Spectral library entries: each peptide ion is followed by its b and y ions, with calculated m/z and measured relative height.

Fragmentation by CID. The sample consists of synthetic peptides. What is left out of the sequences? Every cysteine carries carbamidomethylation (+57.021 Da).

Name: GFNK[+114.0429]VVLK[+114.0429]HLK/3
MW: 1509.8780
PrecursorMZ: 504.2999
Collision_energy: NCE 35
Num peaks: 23
205.10 4 b(2)
260.20 3 y(2)
320.20 2 y(4)(2+)
376.74 11 y(5)(2+)
380.21 1 b(6)(2+)
397.26 6 y(3)
426.28 19 y(6)(2+)
436.75 7 b(7)(2+)
475.81 9 y(7)(2+)
557.82 1 b(8)(2+)
561.28 4 b(4)
596.88 13 y(8)(2+)
626.35 6 b(9)(2+)
639.39 8 y(4)
653.90 100 y(9)(2+)
660.35 7 b(5)
682.89 6 b(10)(2+)
727.44 2 y(10)(2+)
752.48 10 y(5)
759.41 5 b(6)
851.55 5 y(6)
872.50 1 b(7)
950.61 2 y(7)

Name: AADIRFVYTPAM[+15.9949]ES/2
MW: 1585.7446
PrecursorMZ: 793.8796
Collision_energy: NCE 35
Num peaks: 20
382.13 4 y(3)
453.16 1 y(4)
527.29 5 b(5)
550.22 78 y(5)
651.27 49 y(6)
665.33 1 y(11)(2+)
674.36 3 b(6)
676.84 5 b(12)(2+)
722.84 1 y(12)(2+)
741.36 23 b(13)(2+)
758.36 1 y(13)(2+)
773.43 25 b(7)
814.33 13 y(7)
913.40 2 y(8)
936.49 58 b(8)
1037.54 100 b(9)
1060.47 5 y(9)
1205.63 5 b(11)
1216.57 2 y(10)
1352.67 4 b(12)

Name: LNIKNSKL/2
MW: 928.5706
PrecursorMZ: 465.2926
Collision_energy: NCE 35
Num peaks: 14
228.13 59 b(2)
260.20 5 y(2)
295.19 1 y(5)(2+)
341.22 10 b(3)
347.23 4 y(3)
351.73 4 y(6)(2+)
399.75 27 b(7)(2+)
408.75 100 y(7)(2+)
583.36 4 b(5)
589.37 34 y(5)
670.39 8 b(6)
702.45 39 y(6)
798.48 8 b(7)
816.49 8 y(7)

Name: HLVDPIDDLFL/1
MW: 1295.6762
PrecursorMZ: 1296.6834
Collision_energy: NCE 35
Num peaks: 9
465.25 16 b(4)
675.38 9 b(6)
790.41 28 b(7)
832.45 37 y(7)
905.44 31 b(8)
947.47 4 y(8)
1018.52 65 b(9)
1046.54 2 y(9)
1165.59 100 b(10)

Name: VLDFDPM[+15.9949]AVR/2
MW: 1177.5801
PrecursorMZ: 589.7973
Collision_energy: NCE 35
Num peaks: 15
175.12 2 y(1)
213.16 23 b(2)
274.19 4 y(2)
328.19 18 b(3)
345.22 2 y(3)
475.26 8 b(4)
483.72 44 y(8)(2+)
540.26 13 y(9)(2+)
704.34 30 y(6)
834.37 2 b(7)
851.41 27 y(7)
905.41 2 b(8)
966.43 100 y(8)
1004.48 8 b(9)
1079.52 2 y(9)

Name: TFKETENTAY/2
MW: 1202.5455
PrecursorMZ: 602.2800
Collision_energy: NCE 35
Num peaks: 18
182.08 14 y(1)
249.12 6 b(2)
253.12 7 y(2)
354.17 3 y(3)
377.22 6 b(3)
425.70 3 b(7)(2+)
468.21 4 y(4)
476.22 15 b(8)(2+)
506.26 5 b(4)
511.74 100 b(9)(2+)
607.31 1 b(5)
698.30 2 y(6)
736.35 10 b(6)
827.34 4 y(7)
850.39 7 b(7)
951.44 14 b(8)
955.44 13 y(8)
1022.48 54 b(9)

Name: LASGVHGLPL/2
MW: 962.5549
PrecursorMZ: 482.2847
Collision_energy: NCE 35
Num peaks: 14
185.13 4 b(2)
229.15 76 y(2)
368.21 1 b(8)(2+)
390.22 4 y(8)(2+)
416.74 12 b(9)(2+)
425.74 3 y(9)(2+)
428.25 1 b(5)
536.32 2 y(5)
565.31 1 b(6)
692.41 2 y(7)
735.41 100 b(8)
779.44 18 y(8)
832.47 2 b(9)
850.48 2 y(9)

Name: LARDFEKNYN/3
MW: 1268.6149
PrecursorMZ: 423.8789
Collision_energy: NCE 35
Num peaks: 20
133.06 8 y(1)
185.13 4 b(2)
228.63 6 b(4)(2+)
296.12 6 y(2)
302.17 6 b(5)(2+)
341.23 4 b(3)
366.69 32 b(6)(2+)
407.69 15 y(6)(2+)
410.17 15 y(3)
430.73 5 b(7)(2+)
456.26 10 b(4)
487.76 13 b(8)(2+)
538.26 27 y(4)
543.25 35 y(8)(2+)
569.29 100 b(9)(2+)
578.77 65 y(9)(2+)
603.32 4 b(5)
667.30 6 y(5)
732.37 8 b(6)
860.46 3 b(7)

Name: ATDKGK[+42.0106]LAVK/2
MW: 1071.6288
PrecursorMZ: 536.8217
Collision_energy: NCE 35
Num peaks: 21
173.09 1 b(2)
246.18 12 y(2)
288.12 2 b(3)
317.22 12 y(3)
378.72 2 b(7)(2+)
393.27 44 y(7)(2+)
414.23 8 b(8)(2+)
416.21 5 b(4)
430.30 10 y(4)
450.78 60 y(8)(2+)
463.77 5 b(9)(2+)
473.24 5 b(5)
501.30 33 y(9)(2+)
600.41 11 y(5)
643.34 10 b(6)
657.43 100 y(6)
756.43 17 b(7)
785.52 17 y(7)
827.46 28 b(8)
900.55 23 y(8)
926.53 47 b(9)

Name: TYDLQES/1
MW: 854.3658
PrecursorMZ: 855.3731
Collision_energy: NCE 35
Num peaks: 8
265.12 1 b(2)
363.15 13 y(3)
380.15 16 b(3)
476.24 4 y(4)
493.23 14 b(4)
591.26 10 y(5)
621.29 49 b(5)
750.33 100 b(6)

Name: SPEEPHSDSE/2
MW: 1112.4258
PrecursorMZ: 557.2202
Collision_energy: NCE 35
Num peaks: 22
185.09 12 b(2)
235.09 8 y(2)
314.13 17 b(3)
339.15 2 b(6)(2+)
350.12 5 y(3)
382.66 5 b(7)(2+)
400.66 14 y(7)(2+)
437.15 8 y(4)
440.18 23 b(8)(2+)
443.18 45 b(4)
465.18 7 y(8)(2+)
483.69 50 b(9)(2+)
513.70 83 y(9)(2+)
540.23 100 b(5)
574.21 16 y(5)
671.26 80 y(6)
677.29 29 b(6)
764.32 16 b(7)
800.31 23 y(7)
879.35 11 b(8)
929.35 39 y(8)
966.38 4 b(9)

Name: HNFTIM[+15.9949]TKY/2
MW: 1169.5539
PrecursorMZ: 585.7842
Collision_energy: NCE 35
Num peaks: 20
182.08 5 y(1)
252.11 59 b(2)
310.18 55 y(2)
380.68 5 b(6)(2+)
399.18 23 b(3)
411.22 23 y(3)
431.20 5 b(7)(2+)
460.23 5 y(7)(2+)
495.25 36 b(8)(2+)
500.23 14 b(4)
517.25 5 y(8)(2+)
558.26 27 y(4)
613.31 36 b(5)
671.34 9 y(5)
760.34 91 b(6)
772.39 27 y(6)
861.39 73 b(7)
919.46 100 y(7)
989.49 14 b(8)
1033.50 73 y(8)